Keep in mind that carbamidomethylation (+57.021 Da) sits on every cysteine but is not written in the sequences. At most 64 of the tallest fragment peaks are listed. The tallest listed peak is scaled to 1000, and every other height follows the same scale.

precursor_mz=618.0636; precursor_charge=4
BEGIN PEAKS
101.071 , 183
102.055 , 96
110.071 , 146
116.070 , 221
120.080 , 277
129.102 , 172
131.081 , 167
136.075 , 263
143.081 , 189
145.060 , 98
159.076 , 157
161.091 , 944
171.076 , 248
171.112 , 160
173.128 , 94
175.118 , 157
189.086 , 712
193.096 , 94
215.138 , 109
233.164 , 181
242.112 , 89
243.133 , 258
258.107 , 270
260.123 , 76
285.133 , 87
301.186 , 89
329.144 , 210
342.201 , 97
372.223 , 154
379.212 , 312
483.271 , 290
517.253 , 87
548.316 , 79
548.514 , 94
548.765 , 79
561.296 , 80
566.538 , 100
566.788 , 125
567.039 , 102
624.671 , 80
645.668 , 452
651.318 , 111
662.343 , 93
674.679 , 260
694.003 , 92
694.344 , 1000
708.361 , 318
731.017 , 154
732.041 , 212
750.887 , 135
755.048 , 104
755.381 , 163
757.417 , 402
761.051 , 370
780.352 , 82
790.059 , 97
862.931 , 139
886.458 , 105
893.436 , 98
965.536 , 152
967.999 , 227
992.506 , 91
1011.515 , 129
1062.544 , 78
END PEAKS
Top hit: TSSATSPISHLPGSLM[Oxidation]EPVEKER
Est. probability: 0.99
Modifications: oxidation on M16 | Chemical formula: C104H173N29O38S | Monoisotopic mass: 2468.2217 Da | Source protein: FAST kinase domain-containing protein 4 (TBRG4, Q969Z0) | Location: 40-62 | Precursor neutral mass: 2468.225 Da
Labelled peaks:
mz,ion
102.06,immonium E
110.07,immonium H
131.08,internal SA-CO
145.06,internal GS
159.08,internal SA
161.09,a2
171.08,b2-H2O
175.12,y1
189.09,b2
242.11,internal PGS
258.11,b3-H2O
260.12,internal SAT
329.14,b4-H2O
379.21,y6²⁺
517.25,y8²⁺
548.32,internal PISHL
561.30,y4
645.67,y17³⁺
662.34,y12-CH4SO²⁺
674.68,y18³⁺
694.34,y12²⁺
708.36,y19³⁺
732.04,y20³⁺
750.89,y13²⁺
757.42,y6
761.05,y21³⁺
790.06,y22³⁺
862.93,y15²⁺
886.46,y7
968.00,y17²⁺
1011.52,y18²⁺

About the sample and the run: Source species: Homo sapiens. Conditions of this sample: strain: K562; material: nuclei; treatment: UV crosslinking; dose: 0.4 J/cm2 UVC; extract: serial poly(A) RNA interactome capture; method: nanoLC-MS/MS Q Exactive Plus, data-dependent; fraction: strong anion exchange pH 11. For these spectra the fragmentation method was HCD.